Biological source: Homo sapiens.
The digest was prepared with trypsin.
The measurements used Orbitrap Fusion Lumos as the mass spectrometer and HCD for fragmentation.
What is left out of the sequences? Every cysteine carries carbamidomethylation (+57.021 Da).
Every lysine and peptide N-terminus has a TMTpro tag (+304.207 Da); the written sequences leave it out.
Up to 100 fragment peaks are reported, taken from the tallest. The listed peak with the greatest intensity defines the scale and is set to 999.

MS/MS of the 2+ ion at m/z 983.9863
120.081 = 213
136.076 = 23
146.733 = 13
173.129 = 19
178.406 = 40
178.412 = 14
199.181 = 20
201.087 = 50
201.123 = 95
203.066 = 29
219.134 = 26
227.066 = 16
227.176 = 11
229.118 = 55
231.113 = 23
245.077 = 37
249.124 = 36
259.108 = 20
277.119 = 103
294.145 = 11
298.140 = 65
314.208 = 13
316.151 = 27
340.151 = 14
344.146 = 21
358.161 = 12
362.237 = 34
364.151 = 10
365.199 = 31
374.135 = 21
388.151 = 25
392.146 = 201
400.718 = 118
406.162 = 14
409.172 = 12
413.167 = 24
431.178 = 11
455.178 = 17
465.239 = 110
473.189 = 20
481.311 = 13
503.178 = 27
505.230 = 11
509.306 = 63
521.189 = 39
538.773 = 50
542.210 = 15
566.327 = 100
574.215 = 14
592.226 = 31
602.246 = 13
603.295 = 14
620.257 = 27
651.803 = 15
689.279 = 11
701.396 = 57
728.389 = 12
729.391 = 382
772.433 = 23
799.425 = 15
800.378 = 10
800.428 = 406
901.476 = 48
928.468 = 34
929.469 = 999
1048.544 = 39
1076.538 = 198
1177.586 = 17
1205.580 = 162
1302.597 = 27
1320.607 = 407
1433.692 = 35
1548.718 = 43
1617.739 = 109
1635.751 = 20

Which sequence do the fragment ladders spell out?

The precursor, m/z 983.9863 with charge state 2+, has neutral mass 1965.958 Da.

b series, read from the N-terminus, starting from a proton (1.007):
b1 362.237: +361.230 = G with the terminal +304.21
b2 509.306: +147.069 = F
b3 566.327: +57.021 = G
b4 729.391: +163.064 = Y
b5 800.428: +71.037 = A
b6 929.469: +129.041 = E
b7 1076.538: +147.069 = F
b8 1205.580: +129.042 = E
b9 1320.607: +115.027 = D
b10 1433.692: +113.085 = L/I
b11 1548.718: +115.026 = D
b12 1635.751: +87.033 = S
The gap from the last b ion to the whole peptide (MH+, less water) is 313.20, which corresponds to an unread stretch

Partial sequence: GFGYAEFEDLDS<313.20>. L stands for leucine or isoleucine, which have the same mass.

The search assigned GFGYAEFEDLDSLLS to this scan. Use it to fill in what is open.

Gap 313.20 -> LLS (313.200)
Calculated mass 1965.953 Da; observed 1965.958 Da.

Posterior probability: 99%
Fragment ions: 120.081 [F immonium] | 136.076 [Y immonium] | 199.181 [int LL-28] | 201.087 [int AE] | 201.123 [y2-18] | 203.066 [int DS] | 219.134 [y2] | 227.066 [int ED-18] | 227.176 [int LL] | 229.118 [int DL] | 245.077 [int ED] | 249.124 [int EF-28] | 259.108 [int EF-18] | 277.119 [int EF] | 298.140 [int LDS-18] | 314.208 [y3-18] | 316.151 [int LDS] | 340.151 [int EDL-18] | 344.146 [int DLD] | 358.161 [int EDL] | 362.237 [b1] | 364.151 [int YAE] | 374.135 [int FED-18] | 388.151 [int EFE-18] | 392.146 [int FED] | 406.162 [int EFE] | 431.178 [int DLDS] | 473.189 [int EDLD] | 481.311 [a2] | 505.230 [int FEDL] | 509.306 [b2] | 521.189 [int EFED] | 566.327 [b3] | 701.396 [a4] | 729.391 [b4] | 772.433 [a5] | 800.428 [b5] | 901.476 [a6] | 929.469 [b6] | 1048.544 [a7] | 1076.538 [b7] | 1177.586 [a8] | 1205.580 [b8] | 1302.597 [b9-18] | 1320.607 [b9] | 1433.692 [b10] | 1548.718 [b11] | 1617.739 [b12-18] | 1635.751 [b12]